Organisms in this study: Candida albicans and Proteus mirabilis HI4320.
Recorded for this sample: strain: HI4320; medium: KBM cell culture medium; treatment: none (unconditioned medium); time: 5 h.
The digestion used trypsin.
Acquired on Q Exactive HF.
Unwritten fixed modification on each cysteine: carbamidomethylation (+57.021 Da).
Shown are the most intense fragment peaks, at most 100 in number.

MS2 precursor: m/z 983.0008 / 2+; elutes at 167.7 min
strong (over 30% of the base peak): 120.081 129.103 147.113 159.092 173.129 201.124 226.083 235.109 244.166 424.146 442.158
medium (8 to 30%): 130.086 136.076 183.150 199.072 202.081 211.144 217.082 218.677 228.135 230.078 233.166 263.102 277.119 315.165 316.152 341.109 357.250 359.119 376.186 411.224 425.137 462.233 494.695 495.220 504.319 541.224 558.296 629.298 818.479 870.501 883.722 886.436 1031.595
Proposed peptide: ENDTVDFINVSNLFLPK (prob. 0.90)
Precursor mass error: -1.0 ppm; Share of listed intensity explained: 49%; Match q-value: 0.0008; Species: Proteus mirabilis
Labelled peaks: 147.113 is y1 +K, 244.166 is y2 +P, 357.250 is y3 +L, 504.319 is y4 +F, 818.479 is y7 +SNL, 1031.595 is y9 +NV, 359.119 is b3 +END, 129.103 is y1-H2O, 130.086 is y1-NH3, 226.083 is b2-H2O, 341.109 is b3-H2O, 442.158 is b4-H2O, 541.224 is b5-H2O, 315.165 is SNL internal, 316.152 is DTV internal, 376.186 is DFI internal, 462.233 is SNLF internal, 120.081 is imm F